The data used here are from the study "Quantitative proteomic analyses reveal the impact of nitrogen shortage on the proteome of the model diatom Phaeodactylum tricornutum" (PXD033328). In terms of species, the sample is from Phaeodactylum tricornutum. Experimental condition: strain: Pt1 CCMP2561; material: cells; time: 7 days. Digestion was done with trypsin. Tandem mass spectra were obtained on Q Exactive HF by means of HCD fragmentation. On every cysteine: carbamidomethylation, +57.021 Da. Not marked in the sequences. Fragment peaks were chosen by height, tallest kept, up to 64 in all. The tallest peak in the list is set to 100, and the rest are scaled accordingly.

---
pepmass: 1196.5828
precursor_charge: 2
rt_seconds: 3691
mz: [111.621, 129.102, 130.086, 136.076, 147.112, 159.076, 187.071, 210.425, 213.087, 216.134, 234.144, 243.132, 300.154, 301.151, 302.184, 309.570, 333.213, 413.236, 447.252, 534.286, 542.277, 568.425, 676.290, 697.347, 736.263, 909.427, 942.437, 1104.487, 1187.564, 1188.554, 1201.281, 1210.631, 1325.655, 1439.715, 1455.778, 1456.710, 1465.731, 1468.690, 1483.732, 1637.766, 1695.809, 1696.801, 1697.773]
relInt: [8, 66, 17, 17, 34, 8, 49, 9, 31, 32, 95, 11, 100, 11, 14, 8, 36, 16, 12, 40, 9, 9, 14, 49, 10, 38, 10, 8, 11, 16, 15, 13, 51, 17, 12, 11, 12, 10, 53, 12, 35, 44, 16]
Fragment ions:
y1	147.112
y2	234.144
y3	333.213
y4	447.252
y5	534.286
y6	697.347
y8	909.427
y15	1637.766
b2	187.071
b3	300.154
b4	413.236
b5	542.277
b11	1210.631
b12	1325.655
b14	1483.732
b16	1695.809
y1-H2O	129.102
y1-NH3	130.086
y2-H2O	216.134
b14-H2O	1465.731
a2	159.076
parent-H2O++	1187.564
internal-PD	213.087
internal-LE	243.132
internal-SNV	301.151
internal-PDYSNV	676.290
immonium Y	136.076
b16 isotope	1696.801
Candidates, best first:
1. DALLENVAIRDDGTPDYSNVSK [0.99]
Elemental formula: C101H162N28O39
Calculated mass: 2391.1554 Da
Error: -1.8 ppm
Explained intensity: 84%
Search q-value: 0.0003
Precursor neutral mass: 2391.151 Da
Order not shown by the fragments: D1-A2, N6-V7, A8-D11, G13-T14, P15-D16